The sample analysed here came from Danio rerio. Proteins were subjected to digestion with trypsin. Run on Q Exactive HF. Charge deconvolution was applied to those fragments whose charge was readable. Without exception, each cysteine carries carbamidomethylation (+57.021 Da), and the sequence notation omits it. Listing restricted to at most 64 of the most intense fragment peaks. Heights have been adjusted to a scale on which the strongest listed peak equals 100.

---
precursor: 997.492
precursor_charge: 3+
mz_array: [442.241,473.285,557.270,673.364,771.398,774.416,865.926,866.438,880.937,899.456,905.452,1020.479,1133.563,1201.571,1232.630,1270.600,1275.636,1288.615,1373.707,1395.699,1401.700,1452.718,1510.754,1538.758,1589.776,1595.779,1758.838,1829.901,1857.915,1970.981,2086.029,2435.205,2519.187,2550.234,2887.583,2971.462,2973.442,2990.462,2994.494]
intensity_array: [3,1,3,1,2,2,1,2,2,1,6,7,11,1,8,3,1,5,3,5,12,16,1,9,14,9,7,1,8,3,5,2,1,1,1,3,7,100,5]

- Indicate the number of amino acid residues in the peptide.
  A total of 27 residues.

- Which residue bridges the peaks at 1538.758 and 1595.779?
  Peak-to-peak difference 57.021; matches glycine (G), residue mass 57.021.

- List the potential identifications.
  RAVDDLTQSTNSIHGYVLDMTAEVAQR
Estimated confidence: confident
Also possible: none found

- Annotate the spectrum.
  {"parent": 2990.462, "y13": 1452.718, "y14": 1589.776, "b13": 1401.700, "y10": 1133.563, "b15": 1595.779, "b14": 1538.758, "b17": 1857.915, "y11": 1232.630, "y9": 1020.479, "b16": 1758.838, "y8": 905.452, "b19": 2086.029, "b12": 1288.615, "y12": 1395.699, "b18": 1970.981, "a13": 1373.707, "b4": 442.241, "b5": 557.270, "b12-H2O": 1270.600, "y7": 774.416, "b7": 771.398, "b8": 899.456, "a14": 1510.754, "y6": 673.364, "y4": 473.285, "b11": 1201.571}

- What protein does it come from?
  Fibrinogen beta chain (fgb, Q6NYE1), residues 127 to 153.

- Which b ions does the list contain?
  b4, b5, b7, b8, b11, b12, b13, b14, b15, b16, b17, b18 and b19.